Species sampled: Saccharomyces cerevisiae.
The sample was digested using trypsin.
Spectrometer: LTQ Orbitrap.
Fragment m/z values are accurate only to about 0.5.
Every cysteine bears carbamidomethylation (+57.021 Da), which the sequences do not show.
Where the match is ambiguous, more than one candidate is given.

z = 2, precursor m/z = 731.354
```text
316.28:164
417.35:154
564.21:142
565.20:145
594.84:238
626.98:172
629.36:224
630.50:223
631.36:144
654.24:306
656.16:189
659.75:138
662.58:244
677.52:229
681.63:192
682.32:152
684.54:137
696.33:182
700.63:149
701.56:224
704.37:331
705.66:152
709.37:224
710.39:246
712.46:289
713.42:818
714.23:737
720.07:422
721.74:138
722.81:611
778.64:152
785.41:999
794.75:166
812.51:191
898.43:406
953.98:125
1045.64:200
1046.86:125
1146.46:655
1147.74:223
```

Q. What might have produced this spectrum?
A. WETFITEFFNK (99%)

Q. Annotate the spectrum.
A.
ion	m/z
y6	785.41
y9	1146.46
prec-H2O++	722.81
y7	898.43
b5	677.52
y8	1045.64
b2	316.28
b3	417.35
b4	564.21
y5	684.54

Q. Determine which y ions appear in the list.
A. y5, y6, y7, y8 and y9.

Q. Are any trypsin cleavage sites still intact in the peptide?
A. Missed sites: 0.